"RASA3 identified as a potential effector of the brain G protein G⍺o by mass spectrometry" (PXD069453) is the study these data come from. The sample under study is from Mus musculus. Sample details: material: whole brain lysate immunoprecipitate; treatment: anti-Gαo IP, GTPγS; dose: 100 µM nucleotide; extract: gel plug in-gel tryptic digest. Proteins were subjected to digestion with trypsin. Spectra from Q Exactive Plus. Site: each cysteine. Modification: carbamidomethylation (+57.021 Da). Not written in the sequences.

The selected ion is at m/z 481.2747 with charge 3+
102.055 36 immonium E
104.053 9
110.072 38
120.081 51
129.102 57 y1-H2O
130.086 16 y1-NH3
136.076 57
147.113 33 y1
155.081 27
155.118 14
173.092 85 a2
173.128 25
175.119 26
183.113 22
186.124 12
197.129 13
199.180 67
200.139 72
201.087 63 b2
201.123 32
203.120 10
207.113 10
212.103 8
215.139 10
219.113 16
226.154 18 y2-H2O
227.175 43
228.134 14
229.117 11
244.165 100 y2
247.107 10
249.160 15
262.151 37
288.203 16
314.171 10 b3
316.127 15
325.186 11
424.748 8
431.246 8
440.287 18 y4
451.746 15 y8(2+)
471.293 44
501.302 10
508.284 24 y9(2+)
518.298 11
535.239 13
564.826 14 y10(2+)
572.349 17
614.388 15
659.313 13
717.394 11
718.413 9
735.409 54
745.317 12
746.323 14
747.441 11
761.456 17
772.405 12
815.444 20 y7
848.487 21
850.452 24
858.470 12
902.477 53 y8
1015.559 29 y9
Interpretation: AEILLSSCKPVPK 0.99
PTMs: only the fixed ones
Precursor mass error: +0.9 ppm
Intensity explained: 37%
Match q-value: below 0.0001
Species: Mus musculus
Observed mass: 1440.802 Da
Order taken from the database: A1-E2, S7-K9, P10-V11